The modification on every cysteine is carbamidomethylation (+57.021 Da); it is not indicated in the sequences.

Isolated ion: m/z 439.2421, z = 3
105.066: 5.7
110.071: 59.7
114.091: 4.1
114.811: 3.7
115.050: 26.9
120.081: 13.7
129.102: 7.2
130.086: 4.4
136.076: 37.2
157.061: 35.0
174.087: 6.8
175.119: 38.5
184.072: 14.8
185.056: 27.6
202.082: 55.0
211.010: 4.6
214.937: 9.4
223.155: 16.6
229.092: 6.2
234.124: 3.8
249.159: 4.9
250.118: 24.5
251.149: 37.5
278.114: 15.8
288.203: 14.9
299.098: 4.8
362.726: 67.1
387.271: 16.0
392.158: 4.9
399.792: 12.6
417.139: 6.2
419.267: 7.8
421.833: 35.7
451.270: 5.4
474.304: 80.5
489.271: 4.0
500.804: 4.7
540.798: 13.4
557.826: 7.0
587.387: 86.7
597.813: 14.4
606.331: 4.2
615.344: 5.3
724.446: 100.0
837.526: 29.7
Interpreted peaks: y1 at 175.119 | y2 at 288.203 | y3 at 387.271 | y4 at 474.304 | y5 at 587.387 | y6 at 724.446 | y6^2 at 362.726 | y7 at 837.526 | y7^2 at 419.267 | y8^2 at 500.804 | y9^2 at 557.826 | b2 at 202.082 | y10-NH3^2 at 606.331 | b2-H2O at 184.072 | b2-NH3 at 185.056 | b3-NH3 at 299.098 | a2 at 174.087 | internal LH-CO at 223.155 | internal NN at 229.092 | internal NY-CO at 250.118 | internal LH at 251.149 | internal NY at 278.114 | internal NNY at 392.158 | internal LHLS at 451.270 | imm. H at 110.071 | imm. Y at 136.076
Sequence: SNNYLHLSVLR
Certainty: very high
Mods: none
Calculated mass: 1314.7044 Da
Share of listed intensity explained: 78%
Bond coverage: 9 of 10
Protein match: Complement C3 (C3, P01024)
Residues: 452-462
Measured neutral mass: 1314.704 Da
Residues whose order the peaks leave open: S1-N2

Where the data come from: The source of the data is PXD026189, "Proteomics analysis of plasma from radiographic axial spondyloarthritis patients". The sample is from Homo sapiens. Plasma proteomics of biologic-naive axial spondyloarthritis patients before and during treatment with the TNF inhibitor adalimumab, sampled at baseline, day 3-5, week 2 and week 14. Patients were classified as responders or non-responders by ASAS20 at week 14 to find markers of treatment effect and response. Conditions of this sample: material: depleted plasma; treatment: adalimumab; clinical group: axial spondyloarthritis, non-responder. The sample was digested using trypsin. Instrument of acquisition: Q Exactive HF.